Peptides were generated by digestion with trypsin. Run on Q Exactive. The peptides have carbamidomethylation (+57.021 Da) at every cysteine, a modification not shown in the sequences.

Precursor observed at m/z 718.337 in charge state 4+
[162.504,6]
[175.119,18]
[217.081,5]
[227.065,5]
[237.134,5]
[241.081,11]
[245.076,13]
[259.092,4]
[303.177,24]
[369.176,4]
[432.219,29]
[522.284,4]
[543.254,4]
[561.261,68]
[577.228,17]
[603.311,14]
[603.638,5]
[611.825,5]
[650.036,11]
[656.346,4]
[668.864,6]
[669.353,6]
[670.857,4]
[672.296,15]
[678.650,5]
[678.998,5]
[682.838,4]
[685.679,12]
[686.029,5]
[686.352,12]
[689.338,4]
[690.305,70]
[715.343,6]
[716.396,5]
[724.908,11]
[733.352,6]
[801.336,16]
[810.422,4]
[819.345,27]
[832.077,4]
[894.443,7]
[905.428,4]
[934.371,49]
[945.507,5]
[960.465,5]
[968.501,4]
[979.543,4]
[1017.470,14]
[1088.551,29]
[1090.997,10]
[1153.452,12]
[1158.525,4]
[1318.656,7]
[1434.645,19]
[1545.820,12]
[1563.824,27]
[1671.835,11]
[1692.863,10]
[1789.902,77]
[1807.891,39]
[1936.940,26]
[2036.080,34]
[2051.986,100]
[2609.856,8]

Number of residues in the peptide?
23 residues in total.

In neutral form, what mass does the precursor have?
Take the m/z, subtract 1.00728, multiply what remains by 4, and you get 2869.319 Da.

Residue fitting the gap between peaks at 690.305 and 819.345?
Observed 129.040, residue mass 129.043, matched to glutamate (E).

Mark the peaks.
| m/z | ion |
|---|---|
| 175.119 | y1+ |
| 303.177 | y2+ |
| 432.219 | y3+ |
| 561.261 | y4+ |
| 690.305 | y5+ |
| 819.345 | y6+ |
| 934.371 | y7+ |
| 611.825 | b10++ |
| 724.908 | b12++ |
| 1563.824 | b13+ |
| 1692.863 | b14+ |
| 1807.891 | b15+ |
| 603.311 | b15+++ |
| 1936.940 | b16+ |
| 2051.986 | b17+ |
| 1090.997 | b18++ |
| 543.254 | y4-H2O+ |
| 672.296 | y5-H2O+ |
| 801.336 | y6-H2O+ |
| 810.422 | b7-H2O+ |
| 716.396 | b12-NH3++ |
| 1545.820 | b13-H2O+ |
| 1789.902 | b15-H2O+ |
| 960.465 | b16-NH3++ |
| 1017.470 | b17-H2O++ |
| 217.081 | int(DE-CO) |
| 227.065 | int(DE-H2O) |
| 241.081 | int(EE-H2O) |
| 245.076 | int(DE) |
| 259.092 | int(EE) |

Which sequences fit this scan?
1. ETIKENIKEHLLDEDEDEEEEQR, probability 0.99

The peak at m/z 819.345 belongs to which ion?
The m/z 819.345 peak is y6+, meaning the last 6 residues (EEEEQR), charge 1+.

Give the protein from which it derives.
WD repeat-containing protein 7 isoform X1 (wdr7, A0A6P6J2X8, Carassius auratus), residues 746 to 768.

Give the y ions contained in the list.
y1, y2, y3, y4, y5, y6 and y7.